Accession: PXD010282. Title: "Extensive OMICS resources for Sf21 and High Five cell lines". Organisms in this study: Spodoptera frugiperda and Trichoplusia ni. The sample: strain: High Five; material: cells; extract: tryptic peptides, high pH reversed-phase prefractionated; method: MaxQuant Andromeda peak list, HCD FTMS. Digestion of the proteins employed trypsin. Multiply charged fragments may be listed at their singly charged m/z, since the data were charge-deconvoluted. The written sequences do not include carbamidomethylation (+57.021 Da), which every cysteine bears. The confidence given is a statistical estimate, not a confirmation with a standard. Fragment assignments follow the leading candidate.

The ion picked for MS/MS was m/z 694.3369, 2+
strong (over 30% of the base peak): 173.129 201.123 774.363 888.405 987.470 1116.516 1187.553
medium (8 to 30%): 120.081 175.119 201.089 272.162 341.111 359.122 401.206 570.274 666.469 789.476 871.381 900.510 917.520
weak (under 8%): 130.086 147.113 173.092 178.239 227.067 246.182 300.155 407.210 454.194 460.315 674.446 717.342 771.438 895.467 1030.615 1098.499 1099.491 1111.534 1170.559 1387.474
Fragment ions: 175.12 -> y1, 407.21 -> y3, 570.27 -> y4, 717.34 -> y5, 774.36 -> y6, 888.41 -> y7, 987.47 -> y8, 1116.52 -> y9, 1187.55 -> y10, 201.12 -> b2, 272.16 -> b3, 401.21 -> b4, 871.38 -> y7-NH3, 1098.50 -> y9-H2O, 1099.49 -> y9-NH3, 173.13 -> a2, 173.09 -> int(AE-CO), 201.09 -> int(AE), 300.16 -> int(AEV), 120.08 -> imm(F)
Matches:
  SIAEVNGFYTMR: very high, 99%
Chemical formula: C61H94N16O19S | Theoretical neutral mass: 1386.6602 Da | Precursor mass error: -0.7 ppm | Matched intensity: 79% | From protein: ER membrane protein complex subunit 10 (LOC113508312, A0A7E5X330) | Position in protein: 76-87 | Species: Trichoplusia ni